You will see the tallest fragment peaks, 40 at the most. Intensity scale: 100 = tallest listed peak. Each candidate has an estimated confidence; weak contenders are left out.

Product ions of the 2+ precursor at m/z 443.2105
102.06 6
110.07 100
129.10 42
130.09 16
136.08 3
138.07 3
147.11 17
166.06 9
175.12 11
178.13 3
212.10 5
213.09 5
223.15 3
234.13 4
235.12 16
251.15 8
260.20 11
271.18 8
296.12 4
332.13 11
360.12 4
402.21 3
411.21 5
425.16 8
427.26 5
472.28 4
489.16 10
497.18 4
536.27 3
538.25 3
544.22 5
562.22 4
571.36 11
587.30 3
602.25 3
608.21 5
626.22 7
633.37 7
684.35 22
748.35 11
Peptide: HPDM[+15.9949]EIK, probability 0.99
Modifications: oxidation on M4
Molecular formula: C37H60N10O13S
Precursor error: +0.3 ppm
Intensity explained: 75%
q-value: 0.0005
Species: Bacillus subtilis
Precursor neutral mass: 884.406 Da
Specificity: one end was not made by the enzyme
Ions assigned:
102.06,imm. E
110.07,imm. H
129.10,y1-H2O
130.09,y1-NH3
147.11,y1
213.09,int PD
235.12,b2
260.20,y2
332.13,b3-H2O
360.12,int PDM[+15.9949]
411.21,precursor-CH4SO^2
472.28,y4-CH4SO
489.16,int PDM[+15.9949]E
497.18,b4
536.27,y4
562.22,b5-CH4SO
587.30,y5-CH4SO
602.25,int PDM[+15.9949]EI
608.21,b5-H2O
626.22,b5
684.35,y6-CH4SO
748.35,y6

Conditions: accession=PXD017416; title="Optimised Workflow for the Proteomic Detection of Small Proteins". The sample comes from Bacillus subtilis subsp. subtilis str. 168. Cleavage enzyme: trypsin. Fragmentation technique: HCD.